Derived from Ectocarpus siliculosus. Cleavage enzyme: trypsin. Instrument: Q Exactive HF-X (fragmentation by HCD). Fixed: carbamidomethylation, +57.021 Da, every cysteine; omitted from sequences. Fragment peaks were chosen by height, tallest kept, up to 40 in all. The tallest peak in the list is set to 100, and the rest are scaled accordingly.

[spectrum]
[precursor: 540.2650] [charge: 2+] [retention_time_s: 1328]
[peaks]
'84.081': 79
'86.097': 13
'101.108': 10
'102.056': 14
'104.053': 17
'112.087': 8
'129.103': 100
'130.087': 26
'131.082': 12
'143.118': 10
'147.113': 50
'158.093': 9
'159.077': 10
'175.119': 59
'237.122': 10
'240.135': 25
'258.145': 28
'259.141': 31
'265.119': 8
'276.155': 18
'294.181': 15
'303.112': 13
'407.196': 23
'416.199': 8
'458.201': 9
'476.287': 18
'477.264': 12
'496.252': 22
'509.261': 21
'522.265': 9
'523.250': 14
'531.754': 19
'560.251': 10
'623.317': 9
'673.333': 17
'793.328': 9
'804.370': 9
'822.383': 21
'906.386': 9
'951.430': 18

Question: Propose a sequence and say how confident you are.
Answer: KECAAIMEK
Reliability: 99%

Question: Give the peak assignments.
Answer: 84.08 [immonium K-NH3]; 86.10 [immonium L/I]; 101.11 [a1]; 102.06 [immonium E]; 104.05 [immonium M]; 129.10 [y1-H2O]; 130.09 [y1-NH3]; 147.11 [y1]; 240.14 [b2-H2O]; 258.15 [b2]; 276.16 [y2]; 303.11 [internal CAA]; 407.20 [y3]; 416.20 [internal CAAI]; 458.20 [b8-H2O++]; 531.75 [prec-NH3++]; 560.25 [b5]; 673.33 [b6]; 804.37 [b7]; 822.38 [y7]; 951.43 [y8]

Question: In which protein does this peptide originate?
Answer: Glutamine synthetase (Esi_0188_0004, D7FPA6), residues 120 to 128; the same sequence is also encoded elsewhere (other genes: 1).

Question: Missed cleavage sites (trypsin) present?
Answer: Cleavage did not occur after K1; the total is 1.